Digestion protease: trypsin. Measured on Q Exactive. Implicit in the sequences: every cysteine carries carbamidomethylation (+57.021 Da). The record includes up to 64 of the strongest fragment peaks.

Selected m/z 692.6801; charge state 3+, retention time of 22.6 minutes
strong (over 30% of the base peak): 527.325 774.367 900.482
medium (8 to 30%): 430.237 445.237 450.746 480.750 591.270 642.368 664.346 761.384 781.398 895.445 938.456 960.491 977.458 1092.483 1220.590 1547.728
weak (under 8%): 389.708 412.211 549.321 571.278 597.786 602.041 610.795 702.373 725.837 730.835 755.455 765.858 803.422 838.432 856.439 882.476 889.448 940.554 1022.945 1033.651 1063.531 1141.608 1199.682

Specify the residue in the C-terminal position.
Arginine [R].

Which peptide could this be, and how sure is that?
SITQVPTEKDSEGLSEAER
Reliability: firm, 99%
Not ruled out: none

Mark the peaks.
430.237 = b(4) | 571.278 = internal PTEKD | 591.270 = y(5) | 610.795 = y(11)^2 | 725.837 = y(13)^2 | 761.384 = y(7) | 765.858 = y(14)-NH3^2 | 774.367 = y(14)^2 | 838.432 = b(8)-H2O | 856.439 = b(8) | 938.456 = y(17)^2 | 977.458 = y(9) | 1092.483 = y(10) | 1220.590 = y(11) | 1547.728 = y(14)

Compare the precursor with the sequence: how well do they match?
Theoretical m/z = 692.6746, thus error = +8.0 ppm.